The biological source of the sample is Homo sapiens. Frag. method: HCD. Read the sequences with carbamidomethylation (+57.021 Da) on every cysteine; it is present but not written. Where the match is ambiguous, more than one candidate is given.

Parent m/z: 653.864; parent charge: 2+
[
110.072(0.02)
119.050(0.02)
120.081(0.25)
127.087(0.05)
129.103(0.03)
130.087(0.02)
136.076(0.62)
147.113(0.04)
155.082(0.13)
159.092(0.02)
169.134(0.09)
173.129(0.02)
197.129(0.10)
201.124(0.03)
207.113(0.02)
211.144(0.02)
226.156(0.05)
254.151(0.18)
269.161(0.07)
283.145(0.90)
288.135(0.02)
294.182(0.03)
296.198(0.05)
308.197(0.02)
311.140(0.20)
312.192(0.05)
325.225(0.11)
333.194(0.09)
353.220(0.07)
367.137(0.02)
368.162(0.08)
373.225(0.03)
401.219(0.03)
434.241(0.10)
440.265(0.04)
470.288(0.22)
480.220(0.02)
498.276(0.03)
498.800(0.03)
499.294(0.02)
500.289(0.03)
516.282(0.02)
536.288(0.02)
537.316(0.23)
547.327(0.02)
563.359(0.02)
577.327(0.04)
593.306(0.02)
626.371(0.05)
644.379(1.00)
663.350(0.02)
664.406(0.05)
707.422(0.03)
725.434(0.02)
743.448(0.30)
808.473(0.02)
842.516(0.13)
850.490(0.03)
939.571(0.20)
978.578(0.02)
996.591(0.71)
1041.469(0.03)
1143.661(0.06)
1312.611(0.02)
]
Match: YFGPVVPLTWK, 99%
Cleavages seen: 10 of 10 | Protein: Galactosylceramide sulfotransferase (GAL3ST1, Q99999) | Organism: Homo sapiens | Order taken from the database: none
Assignments: 120.081 [imm F], 127.087 [internal-GP-CO], 129.103 [y1-H2O+], 130.087 [y1-NH3+], 136.076 [imm Y], 147.113 [y1+], 155.082 [internal-GP], 159.092 [imm W], 169.134 [internal-PV-CO], 197.129 [internal-PV], 211.144 [internal-PL], 254.151 [internal-GPV], 283.145 [a2+], 288.135 [internal-TW], 294.182 [internal-PLT-H2O], 296.198 [internal-PVV], 311.140 [b2+], 312.192 [internal-PLT], 333.194 [y2+], 353.220 [internal-GPVV], 368.162 [b3+], 401.219 [internal-LTW], 434.241 [y3+], 470.288 [y8++], 498.276 [internal-PLTW], 498.800 [y9++], 547.327 [y4+], 626.371 [y5-H2O+], 644.379 [y5+], 663.350 [b6+], 725.434 [y6-H2O+], 743.448 [y6+], 842.516 [y7+], 939.571 [y8+], 978.578 [y9-H2O+], 996.591 [y9+], 1143.661 [y10+]